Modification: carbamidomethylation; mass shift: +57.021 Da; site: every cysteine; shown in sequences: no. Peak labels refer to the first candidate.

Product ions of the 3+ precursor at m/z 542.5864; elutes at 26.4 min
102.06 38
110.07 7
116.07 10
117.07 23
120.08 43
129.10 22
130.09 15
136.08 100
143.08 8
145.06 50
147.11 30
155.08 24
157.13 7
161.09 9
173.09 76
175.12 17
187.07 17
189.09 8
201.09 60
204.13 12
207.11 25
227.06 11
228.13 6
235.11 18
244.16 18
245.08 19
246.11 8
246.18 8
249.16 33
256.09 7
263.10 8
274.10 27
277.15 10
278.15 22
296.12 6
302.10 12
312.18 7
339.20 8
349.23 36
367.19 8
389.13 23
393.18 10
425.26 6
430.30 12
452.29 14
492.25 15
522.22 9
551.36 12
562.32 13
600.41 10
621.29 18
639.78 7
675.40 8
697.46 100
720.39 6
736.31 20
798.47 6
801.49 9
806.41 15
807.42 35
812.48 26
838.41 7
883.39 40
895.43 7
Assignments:
m/z 110.07: Imm-H
m/z 129.10: y_1-H2O
m/z 130.09: y_1-NH3
m/z 136.08: Imm-Y
m/z 147.11: y_1
m/z 207.11: a_2
m/z 235.11: b_2
m/z 244.16: y_2
m/z 639.78: y_10++
What it could be:
1. YAIMCVQHDYTPK (probable)
Modifications: only the fixed ones
Precursor error: -0.3 ppm
Bonds covered: 4 of 12
Observed mass: 1624.737 Da

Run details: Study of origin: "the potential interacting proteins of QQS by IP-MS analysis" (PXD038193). organism=Arabidopsis thaliana. Conditions of this sample: material: anthers; time: flower stage 12-15; genotype: QQS overexpression (35S:QQS-Flag); extract: anti-FLAG immunoprecipitation. Digestion was done with trypsin. Measured on LTQ (HCD).